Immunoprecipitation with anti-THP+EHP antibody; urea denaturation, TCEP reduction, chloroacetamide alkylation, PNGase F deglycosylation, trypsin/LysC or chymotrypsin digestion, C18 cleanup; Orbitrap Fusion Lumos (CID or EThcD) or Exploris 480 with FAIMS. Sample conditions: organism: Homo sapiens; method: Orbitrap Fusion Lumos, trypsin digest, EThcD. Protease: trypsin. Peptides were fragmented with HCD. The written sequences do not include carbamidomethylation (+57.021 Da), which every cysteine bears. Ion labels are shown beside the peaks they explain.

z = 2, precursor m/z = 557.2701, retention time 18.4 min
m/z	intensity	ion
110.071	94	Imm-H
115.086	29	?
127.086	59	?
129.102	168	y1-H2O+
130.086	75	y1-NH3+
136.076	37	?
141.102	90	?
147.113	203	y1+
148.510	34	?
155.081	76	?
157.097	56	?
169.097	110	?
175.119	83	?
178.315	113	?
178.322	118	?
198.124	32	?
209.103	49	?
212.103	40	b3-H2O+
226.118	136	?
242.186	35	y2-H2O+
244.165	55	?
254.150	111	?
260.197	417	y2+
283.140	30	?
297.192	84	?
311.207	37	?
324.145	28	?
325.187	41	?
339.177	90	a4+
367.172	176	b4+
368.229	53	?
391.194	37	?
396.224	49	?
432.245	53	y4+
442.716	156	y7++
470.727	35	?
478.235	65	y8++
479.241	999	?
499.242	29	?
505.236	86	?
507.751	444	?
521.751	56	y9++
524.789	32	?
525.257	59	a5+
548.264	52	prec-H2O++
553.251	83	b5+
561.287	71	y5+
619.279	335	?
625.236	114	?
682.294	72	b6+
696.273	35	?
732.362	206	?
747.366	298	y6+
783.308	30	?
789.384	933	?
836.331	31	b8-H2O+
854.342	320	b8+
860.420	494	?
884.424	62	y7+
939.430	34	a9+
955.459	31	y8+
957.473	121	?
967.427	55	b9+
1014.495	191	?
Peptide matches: {"ASAHWEGDLK": "confident, 99%"}
Matched intensity: 33%; Cleavages seen: 8 of 9
Further peaks fit a co-eluting peptide: VGPAGLNNSER, charge 2, m/z 557.29; its peaks: b2+ 157.097, y1+ 175.119, b3+ 254.150, b4+ 325.187, y3+ 391.194, y4+ 505.236, y5+ 619.279, y6+ 732.362, y7+ 789.384, y8+ 860.420, y9+ 957.473, y10+ 1014.495